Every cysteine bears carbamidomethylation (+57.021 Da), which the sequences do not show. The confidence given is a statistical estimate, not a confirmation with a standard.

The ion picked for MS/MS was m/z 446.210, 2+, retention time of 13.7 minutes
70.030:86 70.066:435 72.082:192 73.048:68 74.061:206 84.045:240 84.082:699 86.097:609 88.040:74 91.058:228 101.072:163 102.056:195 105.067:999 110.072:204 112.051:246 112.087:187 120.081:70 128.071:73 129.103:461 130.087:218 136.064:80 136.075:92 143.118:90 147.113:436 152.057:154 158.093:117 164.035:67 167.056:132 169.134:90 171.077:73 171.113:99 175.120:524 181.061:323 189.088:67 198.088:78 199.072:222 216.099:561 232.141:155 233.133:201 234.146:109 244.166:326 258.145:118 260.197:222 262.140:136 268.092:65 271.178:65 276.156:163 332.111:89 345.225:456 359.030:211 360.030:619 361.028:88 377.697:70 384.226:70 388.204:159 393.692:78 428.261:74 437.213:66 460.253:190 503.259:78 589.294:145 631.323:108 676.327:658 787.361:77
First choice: SQSEDLGR - 0.99
Formula: C34H58N12O16 | Monoisotopic mass: 890.4094 Da | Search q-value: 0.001
Marked peaks: Imm-E-H2O (84.045) | Imm-L/I (86.097) | Imm-D (88.040) | Imm-Q (101.072) | Imm-E (102.056) | Imm-R-NH3 (112.087) | y1-NH3 (158.093) | y1 (175.120) | b2-H2O (198.088) | b2-NH3 (199.072) | b2 (216.099) | y2 (232.141) | internal-SED (332.111) | y3 (345.225) | y7-H2O^2 (393.692) | precursor-H2O^2 (437.213) | y4 (460.253) | y5 (589.294) | y6 (676.327) | y7-NH3 (787.361)

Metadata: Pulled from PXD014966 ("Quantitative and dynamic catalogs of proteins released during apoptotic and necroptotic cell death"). Biological source: Homo sapiens. Digestion: trypsin. Note that fragmentation was by HCD.